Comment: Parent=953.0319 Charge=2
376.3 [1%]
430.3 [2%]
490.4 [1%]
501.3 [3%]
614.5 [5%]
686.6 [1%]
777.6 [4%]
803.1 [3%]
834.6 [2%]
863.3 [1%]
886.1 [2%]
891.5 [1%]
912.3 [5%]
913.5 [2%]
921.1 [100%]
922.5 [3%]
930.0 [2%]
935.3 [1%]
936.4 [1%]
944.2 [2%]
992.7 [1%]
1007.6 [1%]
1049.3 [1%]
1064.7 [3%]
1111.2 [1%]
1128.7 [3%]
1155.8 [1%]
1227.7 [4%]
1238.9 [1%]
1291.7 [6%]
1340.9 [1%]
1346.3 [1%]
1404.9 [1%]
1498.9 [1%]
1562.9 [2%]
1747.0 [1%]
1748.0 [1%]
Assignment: [TMT6plex]-LSAIYGGTYM[Oxidation]LNK[TMT6plex]
Confidence: 99%
Modified residues: a TMT 6/10/11-plex tag on the N-terminus, oxidation on M10 and a TMT 6/10/11-plex tag on K13 | Formula: C81[13C]8H143N17[15N]2O24S | Calculated monoisotopic mass: 1904.0483 Da | Mass error: +0.5 ppm | Intensity explained: 18% | Neutral mass: 1904.049 Da
Fragment ions: 376.3 = y1, 490.4 = y2, 1128.7 = y8, 1291.7 = y9, 430.3 = b2, 501.3 = b3, 614.5 = b4, 777.6 = b5, 834.6 = b6, 944.2 = precursor-H2O²⁺

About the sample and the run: In terms of species, the sample is from Homo sapiens. The sample: run type: fraction series; strain: Jurkat; material: cells; health: T-cell acute lymphoblastic leukemia cell line; time: 4 hours; tmt channels: vehicle (DMSO) x3, ALV1 1 µM, ALV2 1 µM; fraction: 16. Digestion protease: trypsin. Mass spectrometer Orbitrap Fusion Lumos, fragmentation CID. MS2 resolution: low (0.5 m/z tolerance).